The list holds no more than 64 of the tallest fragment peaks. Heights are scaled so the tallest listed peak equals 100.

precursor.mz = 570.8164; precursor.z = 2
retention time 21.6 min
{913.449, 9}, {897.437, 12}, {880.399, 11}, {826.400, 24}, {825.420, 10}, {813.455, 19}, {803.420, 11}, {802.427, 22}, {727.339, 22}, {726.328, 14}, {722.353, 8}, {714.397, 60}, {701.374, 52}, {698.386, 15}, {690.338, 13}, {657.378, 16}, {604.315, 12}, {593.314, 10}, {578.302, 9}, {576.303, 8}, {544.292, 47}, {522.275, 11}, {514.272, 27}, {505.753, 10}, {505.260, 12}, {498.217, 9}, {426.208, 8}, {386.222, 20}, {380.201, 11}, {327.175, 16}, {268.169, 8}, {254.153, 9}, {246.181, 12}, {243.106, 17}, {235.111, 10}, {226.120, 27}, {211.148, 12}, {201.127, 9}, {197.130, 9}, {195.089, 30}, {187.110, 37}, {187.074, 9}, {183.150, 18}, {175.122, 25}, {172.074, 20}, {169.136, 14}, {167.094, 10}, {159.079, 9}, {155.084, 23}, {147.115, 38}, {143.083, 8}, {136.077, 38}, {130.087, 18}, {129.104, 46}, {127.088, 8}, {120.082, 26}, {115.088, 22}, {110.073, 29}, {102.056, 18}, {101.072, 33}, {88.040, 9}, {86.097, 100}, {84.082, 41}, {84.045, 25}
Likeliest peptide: LPQTPPSC(cam)LK
Posterior probability: 0.99
Molecular formula: C50H85N13O15S | Precursor mass error: +15.2 ppm | Intensity explained: 37% | Protein's organism: Homo sapiens | Measured neutral mass: 1139.618 Da | Residues whose order the peaks leave open: P6-L9
Marked peaks: immonium Q-NH3 (84.045) | immonium K-NH3 (84.082) | immonium L/I (86.097) | immonium Q (101.072) | y1-H2O (129.104) | y1-NH3 (130.087) | y1 (147.115) | a2 (183.150) | b2 (211.148) | y9-H2O++ (505.260) | y9-NH3++ (505.753) | y9++ (514.272) | y5 (604.315) | y6 (701.374) | y7 (802.427) | y8-NH3 (913.449)

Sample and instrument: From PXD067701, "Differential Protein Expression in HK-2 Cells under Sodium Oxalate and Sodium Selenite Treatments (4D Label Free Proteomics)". The sample was obtained from Homo sapiens. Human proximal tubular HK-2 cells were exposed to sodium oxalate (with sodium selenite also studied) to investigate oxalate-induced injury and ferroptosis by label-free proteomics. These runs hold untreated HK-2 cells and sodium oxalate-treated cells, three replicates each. Experimental condition: strain: HK-2; material: cells. Digestion: trypsin. Instrument: Q Exactive; fragmentation: HCD.